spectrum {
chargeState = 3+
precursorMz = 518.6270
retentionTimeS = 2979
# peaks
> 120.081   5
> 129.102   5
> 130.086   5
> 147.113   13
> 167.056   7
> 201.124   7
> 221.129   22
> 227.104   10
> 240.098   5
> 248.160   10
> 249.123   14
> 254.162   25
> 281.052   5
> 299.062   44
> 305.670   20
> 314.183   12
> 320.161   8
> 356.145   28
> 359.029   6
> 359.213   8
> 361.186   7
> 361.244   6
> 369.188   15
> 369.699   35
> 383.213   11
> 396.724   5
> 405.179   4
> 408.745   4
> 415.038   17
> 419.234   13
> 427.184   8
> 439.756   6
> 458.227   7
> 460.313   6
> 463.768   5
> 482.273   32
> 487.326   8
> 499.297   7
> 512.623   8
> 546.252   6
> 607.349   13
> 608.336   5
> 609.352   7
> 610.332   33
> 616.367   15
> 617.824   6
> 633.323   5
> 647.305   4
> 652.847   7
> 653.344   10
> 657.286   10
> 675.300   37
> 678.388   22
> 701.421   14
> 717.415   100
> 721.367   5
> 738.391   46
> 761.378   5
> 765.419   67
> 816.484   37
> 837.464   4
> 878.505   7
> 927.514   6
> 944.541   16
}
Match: RPN(deam)LQQVTENLIK
Confidence: very high
Other contenders: n/a
PTMs: deamidation on N3
Formula: C67H116N20O22
Calculated mass: 1552.8573 Da
Protein match: BMP/retinoic acid-inducible neural-specific protein 2 (BRINP2, Q9C0B6)
Taxon: Homo sapiens
Marked peaks: 129.102 = y1-H2O+, 130.086 = y1-NH3+, 147.113 = y1+, 201.124 = int. VT, 254.162 = b2+, 305.670 = b5++, 359.213 = y6++, 361.186 = b6-NH3++, 369.188 = b3+, 369.699 = b6++, 408.745 = y7++, 419.234 = b7++, 458.227 = int. QVTE, 463.768 = y8-H2O++, 482.273 = b4+, 487.326 = y4+, 512.623 = parent-H2O+++, 610.332 = b5+, 616.367 = y5+, 717.415 = y6+, 721.367 = b6-NH3+, 738.391 = b6+, 816.484 = y7+, 837.464 = b7+, 927.514 = y8-NH3+, 944.541 = y8+

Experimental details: Sample source (organism): Homo sapiens. Protein cleavage by trypsin. Frag. method: HCD.